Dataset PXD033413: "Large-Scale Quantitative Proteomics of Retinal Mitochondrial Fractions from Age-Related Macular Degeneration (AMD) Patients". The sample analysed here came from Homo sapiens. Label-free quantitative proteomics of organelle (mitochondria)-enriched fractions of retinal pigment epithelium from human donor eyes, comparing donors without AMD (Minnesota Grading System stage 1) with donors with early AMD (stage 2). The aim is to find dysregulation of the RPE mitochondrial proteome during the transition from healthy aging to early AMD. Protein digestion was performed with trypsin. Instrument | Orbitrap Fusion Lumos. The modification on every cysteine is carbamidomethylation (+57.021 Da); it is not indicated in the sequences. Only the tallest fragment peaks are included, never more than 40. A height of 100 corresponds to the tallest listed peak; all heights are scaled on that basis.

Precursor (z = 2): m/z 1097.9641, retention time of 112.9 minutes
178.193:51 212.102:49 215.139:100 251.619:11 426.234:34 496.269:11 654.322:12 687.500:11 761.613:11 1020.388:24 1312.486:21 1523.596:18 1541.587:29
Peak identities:
internal-PN: 212.102
y2: 215.139
y4: 426.234
y6: 654.322
b8: 1020.388
b10: 1312.486
b12-H2O: 1523.596
b12: 1541.587
Rank 1: DLTCMDFHYETQPMPNPV, 90%
Mods: only the fixed ones
Molecular formula: C95H139N23O31S3
Calculated mass: 2193.9169 Da
Mass error: -1.5 ppm
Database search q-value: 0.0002
Taxon: Homo sapiens
Measured neutral mass: 2193.914 Da
Peptide ends: one end was not made by the enzyme